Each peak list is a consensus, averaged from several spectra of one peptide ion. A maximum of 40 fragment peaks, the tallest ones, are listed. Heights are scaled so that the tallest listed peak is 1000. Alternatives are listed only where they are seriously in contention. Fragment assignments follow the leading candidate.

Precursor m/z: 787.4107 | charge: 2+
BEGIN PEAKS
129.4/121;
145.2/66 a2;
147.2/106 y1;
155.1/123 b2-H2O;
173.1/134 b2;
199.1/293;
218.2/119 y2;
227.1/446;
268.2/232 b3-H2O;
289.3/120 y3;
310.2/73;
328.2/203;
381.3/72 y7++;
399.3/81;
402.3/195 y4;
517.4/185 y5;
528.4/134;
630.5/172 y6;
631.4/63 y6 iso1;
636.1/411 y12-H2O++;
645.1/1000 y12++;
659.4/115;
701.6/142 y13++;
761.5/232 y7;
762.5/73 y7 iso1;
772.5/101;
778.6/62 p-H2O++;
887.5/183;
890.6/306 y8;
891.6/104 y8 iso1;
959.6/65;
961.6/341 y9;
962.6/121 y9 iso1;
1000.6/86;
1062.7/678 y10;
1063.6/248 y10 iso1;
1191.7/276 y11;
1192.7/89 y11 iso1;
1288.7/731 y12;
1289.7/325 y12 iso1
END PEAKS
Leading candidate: ATLPETAEMIDLAAK - almost certain, 99%
Modifications: none | Intensity explained: 78% | Bond coverage: 13 of 14 | Order not fixed by the main ion series: A1-T2

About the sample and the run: Sample source (organism): Zea mays. The technique used to fragment the peptides was HCD. Fragments were measured at unit resolution, so match them within 0.5 m/z.